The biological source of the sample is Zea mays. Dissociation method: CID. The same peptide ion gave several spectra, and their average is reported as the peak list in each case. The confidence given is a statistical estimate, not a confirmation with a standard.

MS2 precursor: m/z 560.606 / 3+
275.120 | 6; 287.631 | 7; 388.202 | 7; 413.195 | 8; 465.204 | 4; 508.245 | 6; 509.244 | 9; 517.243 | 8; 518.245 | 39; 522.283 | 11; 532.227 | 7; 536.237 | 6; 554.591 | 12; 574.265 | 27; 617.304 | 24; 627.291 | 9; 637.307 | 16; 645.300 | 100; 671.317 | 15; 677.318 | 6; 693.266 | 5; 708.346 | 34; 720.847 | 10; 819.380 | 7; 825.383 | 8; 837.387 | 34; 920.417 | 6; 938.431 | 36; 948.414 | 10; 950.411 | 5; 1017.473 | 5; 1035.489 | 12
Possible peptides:
- HHIEGAPTEADFEVK (prob. 99%)
Formula: C74H110N20O25; Calculated monoisotopic mass: 1678.7951 Da; Matched intensity: 84%; Residues the ladder does not order: F12-K15
Fragment matches:
| m/z | ion |
|---|---|
| 275.120 | b2 |
| 388.202 | b3 |
| 413.195 | b8-H2O(2+) |
| 509.244 | y9-H2O(2+) |
| 517.243 | b4 |
| 518.245 | y9(2+) |
| 522.283 | y4 |
| 554.591 | precursor-H2O(3+) |
| 574.265 | b5 |
| 617.304 | a6 |
| 627.291 | b6-H2O |
| 637.307 | y5 |
| 645.300 | b6 |
| 708.346 | y6 |
| 819.380 | y7-H2O |
| 825.383 | b8-H2O |
| 837.387 | y7 |
| 920.417 | y8-H2O |
| 938.431 | y8 |
| 1017.473 | y9-H2O |
| 1035.489 | y9 |